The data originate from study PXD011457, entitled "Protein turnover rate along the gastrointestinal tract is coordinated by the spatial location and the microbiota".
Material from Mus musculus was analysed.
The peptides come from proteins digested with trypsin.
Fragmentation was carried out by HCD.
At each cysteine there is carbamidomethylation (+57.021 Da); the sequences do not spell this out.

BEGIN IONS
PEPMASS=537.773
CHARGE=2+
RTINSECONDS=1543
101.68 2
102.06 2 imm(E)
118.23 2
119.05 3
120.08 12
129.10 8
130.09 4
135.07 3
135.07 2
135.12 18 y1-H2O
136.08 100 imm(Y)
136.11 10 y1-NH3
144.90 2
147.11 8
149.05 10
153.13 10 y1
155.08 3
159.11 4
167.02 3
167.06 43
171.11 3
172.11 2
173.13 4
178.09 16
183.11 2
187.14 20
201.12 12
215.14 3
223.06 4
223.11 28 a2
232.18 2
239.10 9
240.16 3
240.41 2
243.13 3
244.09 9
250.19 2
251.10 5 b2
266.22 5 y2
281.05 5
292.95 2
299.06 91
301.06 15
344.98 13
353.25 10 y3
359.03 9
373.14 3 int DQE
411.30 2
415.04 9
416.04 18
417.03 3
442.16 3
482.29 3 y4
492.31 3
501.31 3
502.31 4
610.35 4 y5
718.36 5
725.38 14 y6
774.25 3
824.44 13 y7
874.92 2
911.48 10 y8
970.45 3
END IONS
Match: YSVDQESLK(+6), very high
Matched intensity: 37%; Cleavages seen: 8 of 8; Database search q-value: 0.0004; From protein: Neurolysin, mitochondrial (Nln, Q91YP2); Protein positions: 373-381; Precursor neutral mass: 1073.531 Da; Order taken from the database: none